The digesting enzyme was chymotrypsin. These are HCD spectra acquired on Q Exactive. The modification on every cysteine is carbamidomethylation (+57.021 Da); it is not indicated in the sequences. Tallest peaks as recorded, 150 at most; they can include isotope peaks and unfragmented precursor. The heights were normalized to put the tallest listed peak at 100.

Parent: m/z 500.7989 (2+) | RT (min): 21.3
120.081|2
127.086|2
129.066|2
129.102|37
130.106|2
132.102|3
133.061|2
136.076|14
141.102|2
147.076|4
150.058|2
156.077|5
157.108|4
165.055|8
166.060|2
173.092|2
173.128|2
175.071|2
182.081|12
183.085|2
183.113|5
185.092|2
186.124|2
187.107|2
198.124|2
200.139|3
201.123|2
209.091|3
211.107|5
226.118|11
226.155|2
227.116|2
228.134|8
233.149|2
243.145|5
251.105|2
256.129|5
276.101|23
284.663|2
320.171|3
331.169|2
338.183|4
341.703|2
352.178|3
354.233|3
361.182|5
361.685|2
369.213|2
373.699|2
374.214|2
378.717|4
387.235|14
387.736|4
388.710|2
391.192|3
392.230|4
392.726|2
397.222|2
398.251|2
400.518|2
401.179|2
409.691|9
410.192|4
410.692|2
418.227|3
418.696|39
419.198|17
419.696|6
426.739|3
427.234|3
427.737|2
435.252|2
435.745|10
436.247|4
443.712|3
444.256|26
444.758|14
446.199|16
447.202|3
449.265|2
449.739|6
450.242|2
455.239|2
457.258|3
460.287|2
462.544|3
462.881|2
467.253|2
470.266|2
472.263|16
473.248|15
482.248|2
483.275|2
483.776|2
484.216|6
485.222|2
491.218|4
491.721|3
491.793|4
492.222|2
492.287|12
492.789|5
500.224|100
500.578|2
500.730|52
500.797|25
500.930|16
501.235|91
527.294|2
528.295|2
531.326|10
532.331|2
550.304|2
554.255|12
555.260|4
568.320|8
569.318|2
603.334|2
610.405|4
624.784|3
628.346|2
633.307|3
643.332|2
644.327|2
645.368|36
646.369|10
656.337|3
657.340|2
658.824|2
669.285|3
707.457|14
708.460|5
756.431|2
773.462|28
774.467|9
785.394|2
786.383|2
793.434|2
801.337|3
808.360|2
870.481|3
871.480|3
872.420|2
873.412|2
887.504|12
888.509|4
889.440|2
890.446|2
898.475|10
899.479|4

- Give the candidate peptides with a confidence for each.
  - INKNARATL, confident

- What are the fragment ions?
  y1 = 132.102, y2 = 233.149, y4 = 460.287, y5 = 531.326, y6 = 645.368, y7 = 773.462, y7 2+ = 387.235, y8 = 887.504, y8 2+ = 444.256, b2 = 228.134, b8 2+ = 435.252, y6-NH3 = 628.346, y7-NH3 = 756.431, y7-NH3 2+ = 378.717, y8-NH3 = 870.481, y8-NH3 2+ = 435.745, b2-NH3 = 211.107, b8-NH3 2+ = 426.739, a2 = 200.139, parent-H2O 2+ = 491.793, parent-NH3 2+ = 492.287, parent 2+ = 500.797, y7 2+ M+1 = 387.736, y8-NH3 2+ M+1 = 436.247, y8 2+ M+1 = 444.758, parent-NH3 2+ M+1 = 492.789, y5 M+1 = 532.331, y6 M+1 = 646.369, y7 M+1 = 774.467, y8-NH3 M+1 = 871.480, y8 M+1 = 888.509

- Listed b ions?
  b2 and b8.

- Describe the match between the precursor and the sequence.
  The theoretical value, m/z 500.7985, yields a relative error of +0.7 ppm.

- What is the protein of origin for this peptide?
  Large ribosomal subunit protein eL28 (RPL28, P46779), residues 82 to 90.